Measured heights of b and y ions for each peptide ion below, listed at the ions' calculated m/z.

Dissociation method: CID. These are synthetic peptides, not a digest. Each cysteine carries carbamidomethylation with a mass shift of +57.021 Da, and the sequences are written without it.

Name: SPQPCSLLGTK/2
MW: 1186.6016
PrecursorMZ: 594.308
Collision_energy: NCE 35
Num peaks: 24
185.092 1 b2
248.160 1 y2
266.179 1 y5²⁺
305.182 10 y3
309.695 1 y6²⁺
313.151 4 b3
389.710 4 y7²⁺
410.203 1 b4
418.266 7 y4
438.236 3 y8²⁺
502.266 8 y9²⁺
531.350 2 y5
550.792 16 y10²⁺
570.234 1 b5
618.382 6 y6
657.266 1 b6
770.350 1 b7
778.413 4 y7
875.466 100 y8
883.434 3 b8
940.456 1 b9
1003.524 8 y9
1041.503 1 b10
1100.577 1 y10

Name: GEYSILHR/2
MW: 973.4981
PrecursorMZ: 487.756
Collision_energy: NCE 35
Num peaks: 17
175.119 10 y1
187.071 8 b2
269.677 2 y4²⁺
312.178 26 y2
313.193 8 y5²⁺
350.135 7 b3
394.724 100 y6²⁺
400.701 1 b7²⁺
425.262 59 y3
437.167 8 b4
459.246 4 y7²⁺
538.346 29 y4
550.251 4 b5
625.378 57 y5
663.335 3 b6
788.441 34 y6
800.394 14 b7

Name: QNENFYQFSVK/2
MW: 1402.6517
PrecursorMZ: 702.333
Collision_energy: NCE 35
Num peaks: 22
243.109 3 b2
246.181 4 y2
333.213 24 y3
372.151 5 b3
386.205 1 y6²⁺
480.282 47 y4
486.194 2 b4
516.761 1 y8²⁺
581.282 4 y9²⁺
608.340 56 y5
633.263 4 b5
638.304 4 y10²⁺
771.404 100 y6
796.326 3 b6
918.472 30 y7
924.385 4 b7
1032.515 28 y8
1071.453 2 b8
1158.485 2 b9
1161.557 15 y9
1257.553 3 b10
1275.600 2 y10

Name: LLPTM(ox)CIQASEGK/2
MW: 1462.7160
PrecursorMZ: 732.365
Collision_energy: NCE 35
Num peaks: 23
227.175 1 b2
324.228 1 b3
333.177 1 y3
420.209 1 y4
425.276 1 b4
446.713 1 y8²⁺
491.246 1 y5
520.231 1 y9²⁺
570.755 1 y10²⁺
572.311 1 b5
619.281 100 y11²⁺
619.305 100 y6
675.823 1 y12²⁺
845.426 1 b7
892.419 1 y8
973.485 1 b8
1039.455 1 y9
1044.522 1 b9
1131.554 1 b10
1140.502 1 y10
1237.555 4 y11
1260.596 1 b11
1317.618 1 b12

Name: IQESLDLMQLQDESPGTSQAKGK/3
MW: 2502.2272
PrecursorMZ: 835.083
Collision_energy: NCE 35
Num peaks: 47
242.150 2 b2
266.166 1 y5²⁺
332.229 1 y3
360.206 1 y7²⁺
371.193 2 b3
388.717 1 y8²⁺
403.266 1 y4
437.243 2 y9²⁺
458.225 1 b4
480.759 1 y10²⁺
531.325 1 y5
545.280 2 y11²⁺
571.309 2 b5
602.794 1 y12²⁺
618.357 1 y6
666.823 1 y13²⁺
686.336 2 b6
719.405 1 y7
723.365 3 y14²⁺
776.426 1 y8
787.394 4 y15²⁺
799.420 2 b7
852.915 7 y16²⁺
873.479 2 y9
909.457 7 y17²⁺
930.460 1 b8
960.511 1 y10
966.970 19 y18²⁺
1023.512 7 y19²⁺
1058.519 2 b9
1067.028 27 y20²⁺
1089.553 2 y11
1131.550 100 y21²⁺
1150.557 1 b21²⁺
1171.603 1 b10
1179.068 1 b22²⁺
1204.580 1 y12
1299.661 1 b11
1332.639 1 y13
1414.688 1 b12
1445.723 1 y14
1543.731 1 b13
1573.782 1 y15
1630.763 1 b14
1727.816 1 b15
1885.885 1 b17
1932.933 1 y18

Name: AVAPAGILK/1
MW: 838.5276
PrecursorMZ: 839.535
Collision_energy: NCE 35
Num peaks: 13
242.150 1 b3
260.197 2 y2
339.203 14 b4
373.281 3 y3
410.240 11 b5
430.302 8 y4
467.261 10 b6
501.340 3 y5
580.345 43 b7
598.392 100 y6
669.429 41 y7
693.429 27 b8
768.498 1 y8

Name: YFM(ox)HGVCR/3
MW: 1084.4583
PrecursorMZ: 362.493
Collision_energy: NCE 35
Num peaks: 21
168.078 1 y2²⁺
175.119 2 y1
217.613 1 y3²⁺
246.123 1 y4²⁺
298.120 6 b4²⁺
311.139 7 b2
314.653 8 y5²⁺
326.631 1 b5²⁺
335.150 19 y2
376.165 1 b6²⁺
388.171 47 y6²⁺
434.218 3 y3
456.181 1 b7²⁺
458.174 6 b3
461.705 100 y7²⁺
491.239 10 y4
595.233 1 b4
628.298 5 y5
652.255 1 b5
751.323 1 b6
775.334 1 y6

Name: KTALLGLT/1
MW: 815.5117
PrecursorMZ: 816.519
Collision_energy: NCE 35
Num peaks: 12
230.150 1 b2
233.150 1 y2
290.171 1 y3
301.187 1 b3
403.255 1 y4
414.271 5 b4
516.339 2 y5
527.355 23 b5
584.377 12 b6
587.376 2 y6
688.424 2 y7
697.461 100 b7